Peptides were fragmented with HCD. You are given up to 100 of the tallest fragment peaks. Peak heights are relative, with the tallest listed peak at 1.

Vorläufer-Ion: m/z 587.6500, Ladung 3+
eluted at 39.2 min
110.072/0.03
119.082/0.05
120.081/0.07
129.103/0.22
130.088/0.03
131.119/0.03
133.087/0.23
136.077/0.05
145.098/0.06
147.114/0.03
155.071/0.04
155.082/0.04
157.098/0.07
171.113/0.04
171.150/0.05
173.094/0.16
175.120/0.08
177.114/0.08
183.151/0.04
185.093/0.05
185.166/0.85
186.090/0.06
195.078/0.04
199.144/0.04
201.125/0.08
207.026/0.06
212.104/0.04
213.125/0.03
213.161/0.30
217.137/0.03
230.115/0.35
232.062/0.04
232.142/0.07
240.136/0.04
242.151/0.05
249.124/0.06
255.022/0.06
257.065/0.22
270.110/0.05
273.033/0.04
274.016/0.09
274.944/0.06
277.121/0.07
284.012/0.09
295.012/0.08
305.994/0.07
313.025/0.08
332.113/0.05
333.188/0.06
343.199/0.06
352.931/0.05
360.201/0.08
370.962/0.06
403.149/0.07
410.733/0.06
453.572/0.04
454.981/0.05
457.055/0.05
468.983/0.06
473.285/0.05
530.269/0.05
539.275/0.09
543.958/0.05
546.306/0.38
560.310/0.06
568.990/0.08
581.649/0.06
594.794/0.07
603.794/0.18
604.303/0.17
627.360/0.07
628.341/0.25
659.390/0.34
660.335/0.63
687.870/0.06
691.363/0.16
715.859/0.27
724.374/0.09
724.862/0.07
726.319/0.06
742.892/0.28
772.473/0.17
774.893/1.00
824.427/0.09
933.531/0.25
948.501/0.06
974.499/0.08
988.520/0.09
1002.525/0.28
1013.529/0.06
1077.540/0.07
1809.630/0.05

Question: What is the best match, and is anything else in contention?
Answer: LVTQLEEEKAM(+15.99)LQGR, high

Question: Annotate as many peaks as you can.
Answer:
ion	m/z
y1	175.120
a2	185.166
b2	213.161
y2	232.142
internal TQL	343.199
y3	360.201
y4	473.285
y9-18^2	530.269
y9^2	539.275
p-18^3	581.649
y10-18^2	594.794
y10^2	603.794
y6-64	627.360
y11-64^2	628.341
y11^2	660.335
y6	691.363
y12-17^2	715.859
y12^2	724.374
y13-64^2	742.892
y13^2	774.893
y14^2	824.427
y8	948.501
y9	1077.540

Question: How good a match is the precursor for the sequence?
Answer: The error is +8.1 ppm, given a calculated m/z of 587.6452.

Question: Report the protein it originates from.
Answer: Putative ciliary rootlet coiled-coil protein-like 1 protein (CROCCP2, Q86T23), residues 61 to 75.